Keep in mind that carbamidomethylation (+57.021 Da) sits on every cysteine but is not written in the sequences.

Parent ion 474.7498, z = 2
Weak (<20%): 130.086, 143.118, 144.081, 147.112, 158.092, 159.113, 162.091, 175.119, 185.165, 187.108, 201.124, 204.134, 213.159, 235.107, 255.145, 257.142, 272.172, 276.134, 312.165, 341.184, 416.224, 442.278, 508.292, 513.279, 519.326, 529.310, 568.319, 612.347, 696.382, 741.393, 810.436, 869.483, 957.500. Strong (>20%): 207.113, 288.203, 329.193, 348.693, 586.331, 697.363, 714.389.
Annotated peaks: y1 +R at 175.12, y2 +P at 272.17, y3 +G at 329.19, y4 +L at 442.28, y5 +S at 529.31, y6 +G at 586.33, y7 +Q at 714.39, b2 +SF at 235.11, y1-NH3 at 158.09, y2-NH3 at 255.15, y3-NH3 at 312.17, y6-H2O at 568.32, y7-H2O at 696.38, y7-NH3 at 697.36, y7-H2O^2 at 348.69, a2 at 207.11, SL internal at 201.12, FQ internal at 276.13
Top candidate: SFQGSLGPR [99%]
Modifications: none; Monoisotopic mass: 947.4825 Da; Cleavages seen: 7 of 8; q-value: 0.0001; Source protein: ADAMTS-like protein 4 (Adamtsl4, Q80T21); Location: 250-258

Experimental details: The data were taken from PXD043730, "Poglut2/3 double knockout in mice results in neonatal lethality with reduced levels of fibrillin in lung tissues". The analysed material came from Mus musculus. Digestion of the proteins employed trypsin. Run on Q Exactive, fragmented with HCD.